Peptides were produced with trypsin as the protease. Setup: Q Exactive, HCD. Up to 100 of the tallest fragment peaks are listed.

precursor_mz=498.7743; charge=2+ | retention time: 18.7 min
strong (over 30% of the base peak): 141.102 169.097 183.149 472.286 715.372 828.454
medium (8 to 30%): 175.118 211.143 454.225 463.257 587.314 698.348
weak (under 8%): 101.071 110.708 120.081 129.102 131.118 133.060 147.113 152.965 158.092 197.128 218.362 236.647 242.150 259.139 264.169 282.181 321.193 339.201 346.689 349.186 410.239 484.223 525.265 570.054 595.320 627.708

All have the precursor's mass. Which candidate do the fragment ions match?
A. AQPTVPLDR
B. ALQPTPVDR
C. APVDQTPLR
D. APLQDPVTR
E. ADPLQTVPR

The peptide is APLQDPVTR (D).

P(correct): 90%
Matched peaks:
- Q immonium, 101.071
- a2, 141.102
- y1-NH3, 158.092
- b2, 169.097
- y1, 175.118
- PL-CO internal, 183.149
- PV internal, 197.128
- PL internal, 211.143
- y4++, 236.647
- LQ internal, 242.150
- y2-NH3, 259.139
- b3-H2O, 264.169
- b3, 282.181
- PLQ internal, 339.201
- y6-H2O++, 349.186
- b4, 410.239
- PLQD internal, 454.225
- y8++, 463.257
- y4, 472.286
- b5, 525.265
- y5, 587.314
- y6-NH3, 698.348
- y6, 715.372
- y7, 828.454